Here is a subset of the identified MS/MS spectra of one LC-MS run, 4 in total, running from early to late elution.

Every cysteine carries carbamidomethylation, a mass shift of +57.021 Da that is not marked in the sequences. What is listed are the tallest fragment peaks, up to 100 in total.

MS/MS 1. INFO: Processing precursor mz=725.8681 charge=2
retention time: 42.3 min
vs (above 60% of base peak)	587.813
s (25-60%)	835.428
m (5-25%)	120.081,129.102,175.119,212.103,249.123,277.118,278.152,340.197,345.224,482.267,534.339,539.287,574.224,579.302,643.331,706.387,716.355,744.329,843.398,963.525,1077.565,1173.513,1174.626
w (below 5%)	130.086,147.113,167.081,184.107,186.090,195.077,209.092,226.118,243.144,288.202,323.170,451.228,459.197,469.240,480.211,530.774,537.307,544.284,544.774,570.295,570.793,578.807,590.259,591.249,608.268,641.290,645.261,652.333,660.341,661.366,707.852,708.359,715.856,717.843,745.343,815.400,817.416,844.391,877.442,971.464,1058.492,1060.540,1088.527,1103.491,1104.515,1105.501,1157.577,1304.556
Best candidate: FEPNKEGDFVLR
Chance of being right: 0.99
Matched peaks: {"120.081": "imm(F)", "175.119": "y1", "184.107": "int PN-CO", "212.103": "int PN", "243.144": "int NK", "249.123": "a2", "277.118": "b2", "288.202": "y2", "340.197": "int PNK", "469.240": "int EPNK", "482.267": "y8++", "530.774": "y9-NH3++", "534.339": "y4", "539.287": "y9++", "578.807": "y10-H2O++", "579.302": "y10-NH3++", "587.813": "y10++", "641.290": "int PNKEGD", "643.331": "y11-H2O++", "652.333": "y11++", "706.387": "y6", "745.343": "b6", "817.416": "y7-H2O", "835.428": "y7", "963.525": "y8", "1060.540": "y9-NH3", "1077.565": "y9", "1174.626": "y10"}

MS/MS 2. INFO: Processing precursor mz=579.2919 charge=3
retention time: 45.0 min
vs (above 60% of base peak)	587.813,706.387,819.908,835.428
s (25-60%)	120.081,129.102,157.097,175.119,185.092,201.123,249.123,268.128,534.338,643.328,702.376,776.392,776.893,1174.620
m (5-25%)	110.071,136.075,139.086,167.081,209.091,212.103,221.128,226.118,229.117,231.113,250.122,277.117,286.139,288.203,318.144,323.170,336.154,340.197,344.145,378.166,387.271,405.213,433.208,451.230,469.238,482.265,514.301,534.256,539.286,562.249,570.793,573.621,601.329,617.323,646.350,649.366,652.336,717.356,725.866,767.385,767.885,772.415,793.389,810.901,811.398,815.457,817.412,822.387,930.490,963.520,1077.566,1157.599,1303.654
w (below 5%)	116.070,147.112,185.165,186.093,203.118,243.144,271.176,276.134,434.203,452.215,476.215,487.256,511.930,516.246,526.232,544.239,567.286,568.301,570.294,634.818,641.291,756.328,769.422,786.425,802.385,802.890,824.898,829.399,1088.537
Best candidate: PSTFEPNKEGDFVLR
Chance of being right: 0.99
Matched peaks: {"120.081": "imm(F)", "157.097": "a2", "167.081": "b2-H2O", "175.119": "y1", "185.092": "b2", "186.093": "b2 isotope", "212.103": "int PN", "221.128": "int TF-CO", "231.113": "int TF-H2O", "243.144": "int NK", "249.123": "int TF", "268.128": "b3-H2O", "271.176": "y2-NH3", "277.117": "int FE", "286.139": "b3", "288.203": "y2", "318.144": "int STF-H2O", "336.154": "int STF", "340.197": "int PNK", "378.166": "int TFE", "387.271": "y3", "405.213": "a4", "433.208": "b4", "469.238": "int EPNK", "482.265": "y8++", "534.256": "a5", "534.338": "y4", "539.286": "y9++", "544.239": "b5-H2O", "562.249": "b5", "573.621": "precursor-NH3+++", "587.813": "y10++", "641.291": "b6-H2O", "643.328": "y11-H2O++", "649.366": "y5", "652.336": "y11++", "706.387": "y6", "717.356": "y12-NH3++", "725.866": "y12++", "767.385": "y13-H2O++", "767.885": "y13-NH3++", "776.392": "y13++", "776.893": "y13++ isotope", "810.901": "y14-H2O++", "811.398": "y14-NH3++", "817.412": "y7-H2O", "819.908": "y14++", "835.428": "y7", "963.520": "y8", "1077.566": "y9", "1157.599": "y10-NH3", "1174.620": "y10", "1303.654": "y11"}

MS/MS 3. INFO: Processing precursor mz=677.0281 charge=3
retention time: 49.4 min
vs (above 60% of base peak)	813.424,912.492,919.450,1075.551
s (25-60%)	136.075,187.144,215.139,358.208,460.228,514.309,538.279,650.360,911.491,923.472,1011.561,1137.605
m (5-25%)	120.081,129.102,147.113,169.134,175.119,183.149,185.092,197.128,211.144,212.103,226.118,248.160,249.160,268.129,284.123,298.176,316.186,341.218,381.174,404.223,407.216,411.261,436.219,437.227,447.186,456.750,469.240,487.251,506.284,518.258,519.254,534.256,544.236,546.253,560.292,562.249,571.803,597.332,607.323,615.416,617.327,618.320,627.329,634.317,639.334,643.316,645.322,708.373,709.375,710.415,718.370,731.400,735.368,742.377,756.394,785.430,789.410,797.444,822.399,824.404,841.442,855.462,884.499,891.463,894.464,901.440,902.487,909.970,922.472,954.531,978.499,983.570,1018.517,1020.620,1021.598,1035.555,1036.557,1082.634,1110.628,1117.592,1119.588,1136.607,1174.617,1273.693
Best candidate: RLPPGEYVVVPSTFEPNK
Chance of being right: 0.99
Matched peaks: {"120.081": "imm(F)", "129.102": "y1-H2O", "136.075": "imm(Y)", "147.113": "y1", "175.119": "b3-H2O++", "284.123": "int PGE", "358.208": "y3", "381.174": "int PPGE", "407.216": "b7++", "447.186": "int PGEY", "456.750": "b8++", "460.228": "y8++", "469.240": "y4-H2O", "487.251": "y4", "506.284": "b9++", "544.236": "int PPGEY", "546.253": "int PGEYV", "562.249": "int PSTFE", "634.317": "y5", "645.322": "int PGEYVV", "650.360": "b6", "735.368": "y6", "785.430": "a7", "813.424": "b7", "822.399": "y7", "884.499": "a8", "901.440": "y8-H2O", "912.492": "b8", "919.450": "y8", "983.570": "a9", "1011.561": "b9", "1018.517": "y9", "1082.634": "a10", "1110.628": "b10", "1117.592": "y10"}

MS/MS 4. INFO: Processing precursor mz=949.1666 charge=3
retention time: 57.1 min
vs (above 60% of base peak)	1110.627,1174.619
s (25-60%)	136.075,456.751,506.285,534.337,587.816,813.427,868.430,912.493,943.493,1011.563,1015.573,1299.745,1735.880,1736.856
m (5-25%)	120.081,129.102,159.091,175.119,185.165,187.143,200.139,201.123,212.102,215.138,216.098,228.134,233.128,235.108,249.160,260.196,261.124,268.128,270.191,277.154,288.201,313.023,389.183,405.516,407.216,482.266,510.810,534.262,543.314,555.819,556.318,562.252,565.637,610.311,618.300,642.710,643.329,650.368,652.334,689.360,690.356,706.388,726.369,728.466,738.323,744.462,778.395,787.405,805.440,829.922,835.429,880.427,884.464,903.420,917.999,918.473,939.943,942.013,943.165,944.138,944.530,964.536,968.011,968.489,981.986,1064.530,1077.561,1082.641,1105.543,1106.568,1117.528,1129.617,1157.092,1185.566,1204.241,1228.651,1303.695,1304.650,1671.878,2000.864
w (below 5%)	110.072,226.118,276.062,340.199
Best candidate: RLPPGEYVVVPSTFEPNKEGDFVLR
Chance of being right: 0.99
Matched peaks: {"120.081": "imm(F)", "136.075": "imm(Y)", "175.119": "y1", "212.102": "int PN", "270.191": "b2", "288.201": "y2", "340.199": "int PNK", "407.216": "b7++", "456.751": "b8++", "482.266": "y8++", "506.285": "b9++", "534.337": "y4", "555.819": "b10++", "562.252": "int PSTFE", "587.816": "y10++", "643.329": "y11-H2O++", "650.368": "b6", "652.334": "y11++", "689.360": "y6-NH3", "706.388": "y6", "813.427": "b7", "835.429": "y7", "868.430": "y15++", "912.493": "b8", "943.165": "precursor-H2O+++", "943.493": "precursor-NH3+++", "1011.563": "b9", "1077.561": "y9", "1082.641": "a10", "1110.627": "b10", "1174.619": "y10", "1671.878": "b15", "1735.880": "y15"}

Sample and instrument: The sample was taken from Homo sapiens. Fragmentation: HCD.